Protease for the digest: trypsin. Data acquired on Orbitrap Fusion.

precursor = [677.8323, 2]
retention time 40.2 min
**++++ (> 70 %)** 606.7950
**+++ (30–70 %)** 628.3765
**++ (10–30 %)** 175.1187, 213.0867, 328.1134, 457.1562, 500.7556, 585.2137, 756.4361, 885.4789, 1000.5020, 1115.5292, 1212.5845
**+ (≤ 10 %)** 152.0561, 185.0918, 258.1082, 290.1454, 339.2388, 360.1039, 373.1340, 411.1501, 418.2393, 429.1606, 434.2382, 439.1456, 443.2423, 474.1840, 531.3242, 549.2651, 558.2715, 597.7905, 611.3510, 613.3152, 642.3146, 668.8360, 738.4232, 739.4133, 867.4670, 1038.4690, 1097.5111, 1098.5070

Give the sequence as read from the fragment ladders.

Precursor m/z = 677.8323, charge = 2+, neutral mass = 1353.650 Da.

The y series goes from the C-terminus, and its starting value is water plus a proton (19.018):
y1 175.1187: +156.1009 = R
y2 290.1454: +115.0267 = D
y3 418.2393: +128.0939 = K
y4 531.3242: +113.0849 = L/I
y5 628.3765: +97.0523 = P
y6 756.4361: +128.0596 = Q
y7 885.4789: +129.0428 = E
y8 1000.5020: +115.0231 = D
y9 1115.5292: +115.0272 = D
y10 1212.5845: +97.0553 = P
Remaining mass between the last y ion and MH+: 142.07 = possibly A + A

Putting the steps together: <142.07>PDDEQPLKDR. This is not a full sequence. L is written for L/I.

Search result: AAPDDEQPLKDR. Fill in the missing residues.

Gap 142.07 -> AA (142.074)
Calculated mass 1353.652 Da; observed 1353.650 Da.

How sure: firm
Marked peaks:
175.12  y1
185.09  int. PD-CO
213.09  int. PD
258.11  int. EQ
290.15  y2
328.11  int. PDD
339.24  int. PLK
360.10  int. DDE
373.13  int. DEQ
418.24  y3
434.24  y7-H2O++
443.24  y7++
457.16  int. PDDE
500.76  y8++
531.32  y4
549.27  y9-H2O++
558.27  y9++
585.21  int. PDDEQ
597.79  y10-H2O++
606.80  y10++
611.35  y5-NH3
628.38  y5
642.31  y11++
738.42  y6-H2O
739.41  y6-NH3
756.44  y6
867.47  y7-H2O
885.48  y7
1000.50  y8
1097.51  y9-H2O
1098.51  y9-NH3
1115.53  y9
1212.58  y10